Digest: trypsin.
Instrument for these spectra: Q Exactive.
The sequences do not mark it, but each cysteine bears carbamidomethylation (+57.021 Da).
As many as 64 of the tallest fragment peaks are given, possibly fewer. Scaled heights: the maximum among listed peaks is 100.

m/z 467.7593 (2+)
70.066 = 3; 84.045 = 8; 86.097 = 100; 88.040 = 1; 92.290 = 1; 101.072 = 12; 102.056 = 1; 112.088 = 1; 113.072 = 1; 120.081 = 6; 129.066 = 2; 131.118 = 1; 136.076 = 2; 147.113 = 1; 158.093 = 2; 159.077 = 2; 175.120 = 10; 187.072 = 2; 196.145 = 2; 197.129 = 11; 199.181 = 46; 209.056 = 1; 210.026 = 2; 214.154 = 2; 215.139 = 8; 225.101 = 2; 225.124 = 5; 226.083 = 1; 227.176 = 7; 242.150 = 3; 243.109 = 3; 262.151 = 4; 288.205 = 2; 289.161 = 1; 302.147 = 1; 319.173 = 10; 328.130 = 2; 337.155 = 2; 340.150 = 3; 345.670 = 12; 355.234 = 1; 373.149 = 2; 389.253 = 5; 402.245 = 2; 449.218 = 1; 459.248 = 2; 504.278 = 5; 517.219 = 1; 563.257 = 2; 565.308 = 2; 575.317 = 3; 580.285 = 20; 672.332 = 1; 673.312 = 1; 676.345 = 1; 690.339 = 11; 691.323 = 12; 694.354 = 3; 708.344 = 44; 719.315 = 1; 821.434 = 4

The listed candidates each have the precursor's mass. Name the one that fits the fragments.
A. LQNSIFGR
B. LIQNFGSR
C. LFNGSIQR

Which one? B, LIQNFGSR. Compare the matched b and y ions: 3 for A, 8 for B and 2 for C.

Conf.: secure, 99%
Identified fragments: 86.097 Imm-L/I, 199.181 a2, 708.344 y6, 580.285 y5, 691.323 y6-NH3, 101.072 Imm-Q, 345.670 y6-H2O++, 690.339 y6-H2O, 319.173 y3, 175.120 y1, 84.045 Imm-Q-NH3, 227.176 b2, 120.081 Imm-F, 262.151 y2, 821.434 y7, 243.109 int(QN), 242.150 int(IQ), 158.093 y1-NH3, 563.257 y5-NH3, 214.154 int(IQ-CO), 459.248 precursor-NH3++, 302.147 y3-NH3, 449.218 y4-NH3, 112.088 Imm-R-NH3, 355.234 b3